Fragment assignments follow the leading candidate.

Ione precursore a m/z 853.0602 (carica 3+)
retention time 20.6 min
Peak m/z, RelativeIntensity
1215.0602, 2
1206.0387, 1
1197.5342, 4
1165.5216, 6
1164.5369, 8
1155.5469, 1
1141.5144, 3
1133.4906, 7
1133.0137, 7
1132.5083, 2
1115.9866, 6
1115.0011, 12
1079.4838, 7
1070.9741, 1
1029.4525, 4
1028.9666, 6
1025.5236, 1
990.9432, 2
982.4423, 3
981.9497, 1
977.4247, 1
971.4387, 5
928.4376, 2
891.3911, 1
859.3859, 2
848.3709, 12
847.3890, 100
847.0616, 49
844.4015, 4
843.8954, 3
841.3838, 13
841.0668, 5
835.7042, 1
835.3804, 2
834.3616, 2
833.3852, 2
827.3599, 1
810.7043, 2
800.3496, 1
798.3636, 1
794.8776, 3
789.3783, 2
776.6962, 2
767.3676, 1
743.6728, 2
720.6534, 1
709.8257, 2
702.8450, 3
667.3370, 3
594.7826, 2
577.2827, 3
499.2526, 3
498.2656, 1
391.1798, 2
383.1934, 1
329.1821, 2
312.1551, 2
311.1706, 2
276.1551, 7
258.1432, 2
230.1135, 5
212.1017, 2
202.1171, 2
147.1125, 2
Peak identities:
- y1, 147.1125
- a2, 202.1171
- b2-H2O, 212.1017
- b2, 230.1135
- y2-H2O, 258.1432
- y2, 276.1551
- b3-H2O, 311.1706
- b3-NH3, 312.1551
- b3, 329.1821
- b4-NH3, 383.1934
- y3, 391.1798
- y5, 577.2827
- y10++, 594.7826
- y12++, 709.8257
- y20+++, 743.6728
- y21+++, 776.6962
- y14++, 794.8776
- prec-H2O+++, 847.0616
- prec-NH3+++, 847.3890
- y17++, 971.4387
- b18-H2O++, 981.9497
- b18-NH3++, 982.4423
- b18++, 990.9432
- y18++, 1028.9666
- y19-NH3++, 1070.9741
- y19++, 1079.4838
- y20++, 1115.0011
- b21-H2O++, 1132.5083
- b21-NH3++, 1133.0137
- b21++, 1141.5144
- y21++, 1164.5369
- b22-NH3++, 1197.5342
- b22++, 1206.0387
- y22++, 1215.0602
Ranked matches:
#1 QTVATDSHEGLTENREPDSVDEK 99%
Modifications: none
Theoretical neutral mass: 2556.1576 Da
Share of listed intensity explained: 73%
Observed mass: 2556.159 Da
Residues the ladder does not order: S7-E9, G10-L11, T12-E13, N14-D18, S19-V20

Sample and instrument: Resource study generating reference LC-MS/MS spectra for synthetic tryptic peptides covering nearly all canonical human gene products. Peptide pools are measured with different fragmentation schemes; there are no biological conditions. The sample: run type: standard. Fragmentation type: HCD. Sample: chemically synthesised peptides.